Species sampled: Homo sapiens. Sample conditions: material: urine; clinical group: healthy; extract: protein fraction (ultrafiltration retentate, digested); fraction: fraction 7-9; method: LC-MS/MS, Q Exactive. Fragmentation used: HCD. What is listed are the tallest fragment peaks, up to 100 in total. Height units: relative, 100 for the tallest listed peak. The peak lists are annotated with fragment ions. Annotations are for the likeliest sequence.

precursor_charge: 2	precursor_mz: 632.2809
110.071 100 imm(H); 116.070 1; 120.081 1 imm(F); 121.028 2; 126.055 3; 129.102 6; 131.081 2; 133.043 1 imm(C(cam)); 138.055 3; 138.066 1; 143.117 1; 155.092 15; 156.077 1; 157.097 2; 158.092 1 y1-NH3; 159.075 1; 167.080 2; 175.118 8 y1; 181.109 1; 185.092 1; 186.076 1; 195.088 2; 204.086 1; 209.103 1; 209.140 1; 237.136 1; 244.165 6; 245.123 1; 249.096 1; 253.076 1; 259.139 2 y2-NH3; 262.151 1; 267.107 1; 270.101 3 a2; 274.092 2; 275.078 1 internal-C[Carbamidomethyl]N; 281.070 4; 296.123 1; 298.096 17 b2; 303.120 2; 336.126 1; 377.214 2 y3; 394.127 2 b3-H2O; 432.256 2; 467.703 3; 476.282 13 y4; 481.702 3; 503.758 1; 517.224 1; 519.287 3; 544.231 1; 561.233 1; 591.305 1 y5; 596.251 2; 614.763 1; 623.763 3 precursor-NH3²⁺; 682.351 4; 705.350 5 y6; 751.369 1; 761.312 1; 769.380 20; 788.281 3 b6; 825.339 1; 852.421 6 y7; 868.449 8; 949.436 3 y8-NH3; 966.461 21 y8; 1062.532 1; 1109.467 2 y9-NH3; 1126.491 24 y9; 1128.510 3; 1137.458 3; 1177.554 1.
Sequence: HC[Carbamidomethyl]NFNDVTTR (0.99)
Formula: C51H78N18O18S | Monoisotopic mass: 1262.5462 Da | Error: +0.8 ppm | Species: Homo sapiens | Precursor neutral mass: 1262.547 Da | Residues whose order the peaks leave open: none